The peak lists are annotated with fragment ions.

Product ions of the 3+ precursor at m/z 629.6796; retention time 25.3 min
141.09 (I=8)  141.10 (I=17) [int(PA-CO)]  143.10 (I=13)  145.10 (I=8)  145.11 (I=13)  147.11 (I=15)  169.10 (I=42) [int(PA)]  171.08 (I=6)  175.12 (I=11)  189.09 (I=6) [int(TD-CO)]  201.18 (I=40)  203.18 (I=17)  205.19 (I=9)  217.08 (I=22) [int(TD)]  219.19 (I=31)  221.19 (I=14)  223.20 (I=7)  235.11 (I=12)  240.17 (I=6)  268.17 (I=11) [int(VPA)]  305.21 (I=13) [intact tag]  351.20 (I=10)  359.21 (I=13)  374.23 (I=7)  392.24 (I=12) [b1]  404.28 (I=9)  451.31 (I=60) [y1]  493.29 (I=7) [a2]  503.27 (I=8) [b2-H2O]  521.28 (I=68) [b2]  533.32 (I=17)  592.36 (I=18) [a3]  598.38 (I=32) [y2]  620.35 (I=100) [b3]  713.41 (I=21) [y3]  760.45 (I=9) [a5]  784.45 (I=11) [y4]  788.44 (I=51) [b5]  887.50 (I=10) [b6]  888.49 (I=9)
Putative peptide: (+304.21)-SEVPAVTDAN(+0.98)FK(+304.21) [99%]
Modifications: an iTRAQ 8-plex tag on the N-terminus, deamidation on N10 and an iTRAQ 8-plex tag on K12 | Calculated monoisotopic mass: 1886.0247 Da | Explained intensity: 65% | From protein: Thioredoxin (trxA, B0JMT7) | Species: Microcystis aeruginosa

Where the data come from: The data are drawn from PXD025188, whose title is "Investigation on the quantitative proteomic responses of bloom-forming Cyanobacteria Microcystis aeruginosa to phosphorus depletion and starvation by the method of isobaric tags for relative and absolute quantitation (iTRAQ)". Sample from Microcystis aeruginosa. The study asks how phosphorus limitation changes the proteome of the bloom-forming cyanobacterium Microcystis aeruginosa FACHB-905 and its microcystin production. Cultures were grown for 7 days at 5.4, 0.054 or 0 mg/L phosphorus, and biological replicates were combined in one 8-plex iTRAQ experiment. The runs are the 15 SCX fractions of that single labelled mixture. Digestion: trypsin. The mass spectrometer used was Q Exactive HF, with HCD as the fragmentation method.